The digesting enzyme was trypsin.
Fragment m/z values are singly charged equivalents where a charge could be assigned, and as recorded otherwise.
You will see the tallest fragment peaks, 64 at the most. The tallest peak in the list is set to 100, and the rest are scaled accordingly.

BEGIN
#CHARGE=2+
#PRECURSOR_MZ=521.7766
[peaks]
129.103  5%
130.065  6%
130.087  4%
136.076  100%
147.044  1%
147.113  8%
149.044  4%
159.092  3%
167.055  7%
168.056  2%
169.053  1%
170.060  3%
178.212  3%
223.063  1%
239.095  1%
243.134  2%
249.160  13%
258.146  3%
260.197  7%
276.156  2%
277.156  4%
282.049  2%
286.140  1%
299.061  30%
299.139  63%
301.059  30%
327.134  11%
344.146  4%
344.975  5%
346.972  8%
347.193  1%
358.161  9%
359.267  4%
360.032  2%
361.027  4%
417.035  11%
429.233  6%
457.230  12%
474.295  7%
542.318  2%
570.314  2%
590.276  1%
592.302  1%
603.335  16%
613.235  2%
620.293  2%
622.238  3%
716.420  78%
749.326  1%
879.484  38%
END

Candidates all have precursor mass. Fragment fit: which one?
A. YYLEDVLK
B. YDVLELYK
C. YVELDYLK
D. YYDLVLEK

Choice A (YYLEDVLK). Series b and y, matched ions: 8 for A, 3 for B, 4 for C and 5 for D.

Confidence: 0.99
Interpreted peaks: {"y1": 147.113, "y2": 260.197, "y3": 359.267, "y4": 474.295, "y5": 603.335, "y6": 716.420, "y7": 879.484, "b2": 327.134, "y1-18": 129.103, "y1-17": 130.087, "a2": 299.139, "internal-LE": 243.134, "internal-YL-28": 249.160, "internal-YL": 277.156, "internal-EDV": 344.146, "internal-LED": 358.161, "internal-LEDV": 457.230, "imm(Y)": 136.076}